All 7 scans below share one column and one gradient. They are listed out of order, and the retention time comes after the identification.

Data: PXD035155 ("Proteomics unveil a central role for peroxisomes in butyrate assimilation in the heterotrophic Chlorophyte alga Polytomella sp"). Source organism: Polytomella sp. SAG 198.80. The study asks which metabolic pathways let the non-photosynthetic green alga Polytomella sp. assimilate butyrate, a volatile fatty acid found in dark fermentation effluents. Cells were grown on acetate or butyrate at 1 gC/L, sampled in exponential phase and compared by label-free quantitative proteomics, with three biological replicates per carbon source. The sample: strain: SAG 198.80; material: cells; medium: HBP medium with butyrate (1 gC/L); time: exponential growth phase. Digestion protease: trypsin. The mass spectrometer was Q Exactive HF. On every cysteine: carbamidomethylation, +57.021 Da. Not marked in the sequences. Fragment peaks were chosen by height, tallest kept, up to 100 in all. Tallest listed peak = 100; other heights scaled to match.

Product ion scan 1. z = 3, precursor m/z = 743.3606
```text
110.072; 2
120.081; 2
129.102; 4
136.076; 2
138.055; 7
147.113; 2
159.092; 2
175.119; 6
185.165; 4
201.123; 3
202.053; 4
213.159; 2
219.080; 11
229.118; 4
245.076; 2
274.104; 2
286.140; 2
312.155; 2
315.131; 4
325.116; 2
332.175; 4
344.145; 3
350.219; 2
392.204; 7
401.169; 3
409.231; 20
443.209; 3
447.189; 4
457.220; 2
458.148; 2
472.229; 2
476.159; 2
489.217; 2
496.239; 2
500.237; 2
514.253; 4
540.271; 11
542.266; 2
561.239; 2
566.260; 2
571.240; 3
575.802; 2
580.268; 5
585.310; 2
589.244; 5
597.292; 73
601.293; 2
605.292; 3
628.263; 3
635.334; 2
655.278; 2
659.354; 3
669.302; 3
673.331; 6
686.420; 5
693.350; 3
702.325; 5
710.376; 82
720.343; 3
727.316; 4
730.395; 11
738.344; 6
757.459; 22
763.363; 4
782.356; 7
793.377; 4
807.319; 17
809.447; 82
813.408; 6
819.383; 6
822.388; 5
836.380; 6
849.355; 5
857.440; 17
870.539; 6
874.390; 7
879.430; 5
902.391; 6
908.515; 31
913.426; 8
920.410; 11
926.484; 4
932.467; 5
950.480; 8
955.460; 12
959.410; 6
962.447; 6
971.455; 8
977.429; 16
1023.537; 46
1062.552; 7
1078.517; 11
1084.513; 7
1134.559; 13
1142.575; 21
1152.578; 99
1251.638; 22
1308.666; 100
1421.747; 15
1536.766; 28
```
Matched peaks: 110.072 -> imm. H | 175.119 -> y1 | 185.165 -> int VI-CO | 201.123 -> int ID-CO | 213.159 -> int VI | 219.080 -> b2 | 229.118 -> int ID | 245.076 -> int ED | 274.104 -> int SAD | 286.140 -> int DLG | 344.145 -> int VED | 392.204 -> y3-NH3 | 401.169 -> int GVED | 409.231 -> y3 | 447.189 -> b4 | 540.271 -> y4 | 580.268 -> y5-NH3 | 597.292 -> y5 | 693.350 -> y6-NH3 | 710.376 -> y6 | 807.319 -> b8 | 809.447 -> y7 | 902.391 -> b9-H2O | 908.515 -> y8 | 913.426 -> b10-CH4SO | 920.410 -> b9 | 959.410 -> b10-H2O | 977.429 -> b10 | 1023.537 -> y9 | 1134.559 -> y10-H2O | 1152.578 -> y10 | 1251.638 -> y11 | 1308.666 -> y12 | 1421.747 -> y13 | 1536.766 -> y14
Putative peptide: AM(ox)IDSSADLGVEDVVIGMPHR
Confidence in the match: 99%
Other candidates: none found
Retention time: 38.7 min

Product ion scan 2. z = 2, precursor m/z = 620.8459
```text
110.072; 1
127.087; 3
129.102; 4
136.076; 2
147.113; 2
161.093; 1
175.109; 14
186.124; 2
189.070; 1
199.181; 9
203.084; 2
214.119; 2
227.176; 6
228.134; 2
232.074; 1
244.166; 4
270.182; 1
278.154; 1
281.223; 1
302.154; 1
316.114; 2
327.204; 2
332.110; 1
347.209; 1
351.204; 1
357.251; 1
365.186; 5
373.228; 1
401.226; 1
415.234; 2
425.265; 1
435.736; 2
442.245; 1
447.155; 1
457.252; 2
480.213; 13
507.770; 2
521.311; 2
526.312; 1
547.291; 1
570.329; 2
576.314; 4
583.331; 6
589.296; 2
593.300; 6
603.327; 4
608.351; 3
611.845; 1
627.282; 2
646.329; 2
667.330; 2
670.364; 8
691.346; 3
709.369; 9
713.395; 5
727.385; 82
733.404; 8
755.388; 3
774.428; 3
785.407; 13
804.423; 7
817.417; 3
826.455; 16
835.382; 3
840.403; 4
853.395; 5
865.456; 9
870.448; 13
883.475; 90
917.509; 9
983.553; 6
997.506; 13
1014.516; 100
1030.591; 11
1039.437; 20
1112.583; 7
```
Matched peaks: 110.072 -> imm. H | 189.070 -> int MG | 199.181 -> a2 | 214.119 -> int GVG | 227.176 -> b2 | 302.154 -> int LMG | 415.234 -> b4 | 425.265 -> y3 | 442.245 -> y9²⁺ | 526.312 -> y4 | 583.331 -> y5 | 611.845 -> precursor-H2O²⁺ | 670.364 -> y6 | 709.369 -> y7-H2O | 727.385 -> y7 | 826.455 -> y8 | 865.456 -> y9-H2O | 883.475 -> y9 | 1014.516 -> y10
Putative peptide: LLMGVGSGTHIR
Confidence in the match: 99%
Other candidates: none found
Retention time: 18.2 min

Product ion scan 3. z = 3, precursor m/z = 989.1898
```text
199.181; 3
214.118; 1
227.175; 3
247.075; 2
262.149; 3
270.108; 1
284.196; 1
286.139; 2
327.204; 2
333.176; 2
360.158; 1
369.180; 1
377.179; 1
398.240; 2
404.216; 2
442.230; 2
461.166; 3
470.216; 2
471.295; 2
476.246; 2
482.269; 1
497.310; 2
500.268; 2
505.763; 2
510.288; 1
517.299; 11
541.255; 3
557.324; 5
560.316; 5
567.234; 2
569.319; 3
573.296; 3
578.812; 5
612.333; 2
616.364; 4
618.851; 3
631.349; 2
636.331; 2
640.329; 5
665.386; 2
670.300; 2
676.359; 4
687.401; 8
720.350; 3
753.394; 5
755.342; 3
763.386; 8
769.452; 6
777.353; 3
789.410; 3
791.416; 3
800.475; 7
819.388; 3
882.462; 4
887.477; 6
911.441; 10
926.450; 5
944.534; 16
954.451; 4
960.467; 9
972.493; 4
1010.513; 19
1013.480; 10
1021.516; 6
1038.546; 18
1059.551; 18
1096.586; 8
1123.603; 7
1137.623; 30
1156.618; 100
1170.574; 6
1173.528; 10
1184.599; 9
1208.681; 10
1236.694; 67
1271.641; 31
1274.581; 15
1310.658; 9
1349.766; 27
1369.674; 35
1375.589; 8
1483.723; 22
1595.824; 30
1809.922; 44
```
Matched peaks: 199.181 -> a2 | 227.175 -> b2 | 247.075 -> int MD | 270.108 -> int PGD | 284.196 -> int IAV | 286.139 -> int GDI | 333.176 -> y3 | 360.158 -> int IMD | 404.216 -> y4 | 461.166 -> int MDVD | 482.269 -> b5-H2O | 500.268 -> b5 | 517.299 -> y5 | 541.255 -> int PDGSIA | 560.316 -> b11-H2O²⁺ | 569.319 -> b11²⁺ | 578.812 -> y12²⁺ | 616.364 -> y6 | 618.851 -> b12²⁺ | 636.331 -> y13²⁺ | 687.401 -> y7 | 769.452 -> b7 | 789.410 -> b15-H2O²⁺ | 800.475 -> y8 | 944.534 -> y10 | 1021.516 -> b10-NH3 | 1038.546 -> b10 | 1059.551 -> y11 | 1137.623 -> b11 | 1156.618 -> y12 | 1236.694 -> b12 | 1271.641 -> y13 | 1310.658 -> y26-H2O²⁺ | 1349.766 -> b13 | 1595.824 -> b15 | 1809.922 -> b17
Putative peptide: ILTGDIRPGDVVIMDVDPDGSIAVLAGEK
Confidence in the match: 99%
Other candidates: none found
Retention time: 53.9 min

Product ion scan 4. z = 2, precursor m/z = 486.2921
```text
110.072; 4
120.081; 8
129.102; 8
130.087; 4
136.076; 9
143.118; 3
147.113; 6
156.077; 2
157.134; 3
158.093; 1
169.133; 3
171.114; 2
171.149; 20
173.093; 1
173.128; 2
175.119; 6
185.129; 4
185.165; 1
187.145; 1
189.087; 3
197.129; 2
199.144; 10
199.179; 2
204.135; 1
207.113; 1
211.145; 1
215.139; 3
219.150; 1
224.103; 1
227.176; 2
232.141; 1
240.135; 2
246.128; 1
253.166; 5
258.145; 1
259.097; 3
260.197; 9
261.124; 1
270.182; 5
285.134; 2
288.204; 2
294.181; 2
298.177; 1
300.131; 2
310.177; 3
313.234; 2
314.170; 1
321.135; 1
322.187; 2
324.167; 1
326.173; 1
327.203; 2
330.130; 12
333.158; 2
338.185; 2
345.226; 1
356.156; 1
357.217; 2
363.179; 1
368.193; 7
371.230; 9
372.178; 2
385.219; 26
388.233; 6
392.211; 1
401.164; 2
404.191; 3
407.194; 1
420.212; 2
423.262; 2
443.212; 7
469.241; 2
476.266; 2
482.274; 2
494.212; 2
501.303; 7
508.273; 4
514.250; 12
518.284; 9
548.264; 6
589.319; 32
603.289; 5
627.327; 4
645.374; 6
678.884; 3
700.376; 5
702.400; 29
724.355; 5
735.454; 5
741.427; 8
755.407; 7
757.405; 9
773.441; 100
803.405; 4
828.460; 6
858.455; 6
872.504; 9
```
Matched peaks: 129.102 -> y1-H2O | 130.087 -> y1-NH3 | 143.118 -> int VA-CO | 147.113 -> y1 | 157.134 -> int AI-CO | 171.114 -> int VA | 171.149 -> a2 | 185.129 -> int AI | 199.144 -> b2 | 260.197 -> y2 | 270.182 -> b3 | 314.170 -> int IAE | 330.130 -> int AEE | 371.230 -> y3-H2O | 372.178 -> int EEL | 443.212 -> int IAEE | 518.284 -> y4 | 589.319 -> y5 | 702.400 -> y6 | 773.441 -> y7 | 872.504 -> y8
Putative peptide: VVAIAEELK
Confidence in the match: 99%
Other candidates: none found
Retention time: 22.7 min

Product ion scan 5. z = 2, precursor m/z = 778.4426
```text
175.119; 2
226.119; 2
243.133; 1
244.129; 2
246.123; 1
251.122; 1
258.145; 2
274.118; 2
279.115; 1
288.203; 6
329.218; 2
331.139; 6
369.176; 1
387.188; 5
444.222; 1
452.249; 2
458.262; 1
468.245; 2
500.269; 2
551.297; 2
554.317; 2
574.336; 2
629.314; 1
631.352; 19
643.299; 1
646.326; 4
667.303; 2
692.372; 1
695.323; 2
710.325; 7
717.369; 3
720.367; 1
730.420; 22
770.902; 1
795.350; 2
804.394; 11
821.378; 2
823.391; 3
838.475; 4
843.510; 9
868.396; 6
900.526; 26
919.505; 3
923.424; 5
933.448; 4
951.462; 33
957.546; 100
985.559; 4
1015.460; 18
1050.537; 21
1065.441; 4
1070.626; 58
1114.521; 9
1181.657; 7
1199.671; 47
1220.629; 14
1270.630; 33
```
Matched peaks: 175.119 -> y1 | 226.119 -> b3-H2O | 243.133 -> int LE | 244.129 -> b3 | 258.145 -> int SGL | 387.188 -> int SGLE | 468.245 -> b5-H2O | 574.336 -> y6 | 631.352 -> y7 | 730.420 -> y8 | 843.510 -> y9 | 900.526 -> y10 | 957.546 -> y11 | 1070.626 -> y12 | 1181.657 -> y13-H2O | 1199.671 -> y13
Putative peptide: VSGLELGGLVGSLAAGR
Confidence in the match: 99%
Other candidates: none found
Retention time: 50.5 min

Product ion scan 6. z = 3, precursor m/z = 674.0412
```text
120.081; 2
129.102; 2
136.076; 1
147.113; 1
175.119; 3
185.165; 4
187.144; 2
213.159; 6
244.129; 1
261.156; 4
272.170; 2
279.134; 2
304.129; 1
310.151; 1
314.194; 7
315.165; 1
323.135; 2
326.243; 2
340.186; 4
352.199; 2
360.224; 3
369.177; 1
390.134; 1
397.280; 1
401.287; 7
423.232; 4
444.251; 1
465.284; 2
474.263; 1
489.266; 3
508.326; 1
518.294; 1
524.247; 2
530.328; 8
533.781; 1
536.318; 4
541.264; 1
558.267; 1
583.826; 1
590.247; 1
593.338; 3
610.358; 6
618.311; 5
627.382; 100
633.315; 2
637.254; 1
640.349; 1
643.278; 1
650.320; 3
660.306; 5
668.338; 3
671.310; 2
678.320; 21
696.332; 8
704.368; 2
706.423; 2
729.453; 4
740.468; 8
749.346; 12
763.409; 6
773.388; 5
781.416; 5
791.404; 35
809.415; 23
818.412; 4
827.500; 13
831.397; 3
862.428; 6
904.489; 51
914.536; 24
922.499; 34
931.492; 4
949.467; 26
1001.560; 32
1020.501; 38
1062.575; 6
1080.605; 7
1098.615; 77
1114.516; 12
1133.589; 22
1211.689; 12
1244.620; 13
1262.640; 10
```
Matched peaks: 175.119 -> y1 | 310.151 -> int ATH | 314.194 -> y5²⁺ | 340.186 -> int LPE | 352.199 -> int THL | 369.177 -> b4-H2O | 401.287 -> y3 | 423.232 -> int LATH | 465.284 -> int THLL | 530.328 -> y4 | 541.264 -> b6-H2O | 610.358 -> y5-NH3 | 627.382 -> y5 | 668.338 -> a7 | 678.320 -> b7-H2O | 696.332 -> b7 | 740.468 -> y6 | 781.416 -> a8 | 791.404 -> b8-H2O | 809.415 -> b8 | 827.500 -> y7 | 904.489 -> b9-H2O | 914.536 -> y8 | 922.499 -> b9 | 1001.560 -> y9 | 1080.605 -> y10-H2O | 1098.615 -> y10 | 1211.689 -> y11 | 1262.640 -> b13-H2O
Putative peptide: ESGLATHLLPSSSLPELIR
Confidence in the match: 99%
Other candidates: none found
Retention time: 44.8 min

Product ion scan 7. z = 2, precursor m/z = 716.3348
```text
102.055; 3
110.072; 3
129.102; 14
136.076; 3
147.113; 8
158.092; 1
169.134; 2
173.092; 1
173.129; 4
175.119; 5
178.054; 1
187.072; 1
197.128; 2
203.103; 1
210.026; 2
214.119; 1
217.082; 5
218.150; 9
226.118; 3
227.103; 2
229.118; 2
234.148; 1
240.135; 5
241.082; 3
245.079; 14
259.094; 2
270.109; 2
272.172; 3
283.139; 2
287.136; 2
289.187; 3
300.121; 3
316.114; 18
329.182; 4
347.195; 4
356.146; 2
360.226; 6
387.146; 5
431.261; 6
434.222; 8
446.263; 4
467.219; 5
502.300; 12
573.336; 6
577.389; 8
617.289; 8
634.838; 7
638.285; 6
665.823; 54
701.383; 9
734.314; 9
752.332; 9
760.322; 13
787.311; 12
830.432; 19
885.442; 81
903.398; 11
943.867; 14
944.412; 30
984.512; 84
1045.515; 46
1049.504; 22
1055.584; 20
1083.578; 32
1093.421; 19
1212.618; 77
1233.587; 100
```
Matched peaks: 102.055 -> imm. E | 129.102 -> y1-H2O | 147.113 -> y1 | 217.082 -> a2 | 218.150 -> y2 | 245.079 -> b2 | 289.187 -> y3 | 316.114 -> b3 | 360.226 -> y4 | 387.146 -> b4 | 431.261 -> y5 | 502.300 -> y6 | 573.336 -> y7 | 701.383 -> y8 | 830.432 -> y9 | 1045.515 -> y11
Putative peptide: DEAASQEQAAAAAAK
Confidence in the match: 99%
Other candidates: none found
Retention time: 11.3 min